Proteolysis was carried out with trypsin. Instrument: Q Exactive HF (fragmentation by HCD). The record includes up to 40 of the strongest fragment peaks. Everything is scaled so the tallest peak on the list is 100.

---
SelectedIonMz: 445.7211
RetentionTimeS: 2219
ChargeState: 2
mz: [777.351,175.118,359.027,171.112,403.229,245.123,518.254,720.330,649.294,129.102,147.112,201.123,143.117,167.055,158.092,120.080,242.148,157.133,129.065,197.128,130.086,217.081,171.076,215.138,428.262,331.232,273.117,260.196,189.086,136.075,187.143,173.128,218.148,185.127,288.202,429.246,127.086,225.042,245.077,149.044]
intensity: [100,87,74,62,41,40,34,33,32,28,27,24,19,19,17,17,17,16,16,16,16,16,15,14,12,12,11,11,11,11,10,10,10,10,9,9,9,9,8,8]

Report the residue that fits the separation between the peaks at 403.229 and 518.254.
A difference of 115.025 is observed; it matches aspartate (D), residue mass 115.027.

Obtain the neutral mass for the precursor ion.
With 1.00728 as the proton mass, (m/z − 1.00728) × 2 = 889.428 Da.

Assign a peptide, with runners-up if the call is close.
  LGAMDLDR - 99%

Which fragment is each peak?
129.065 (int. GA), 143.117 (a2), 158.092 (y1-NH3), 171.112 (b2), 175.118 (y1), 242.148 (b3), 273.117 (y2-NH3), 403.229 (y3), 518.254 (y4), 649.294 (y5), 720.330 (y6), 777.351 (y7)

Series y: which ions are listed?
y1, y3, y4, y5, y6 and y7.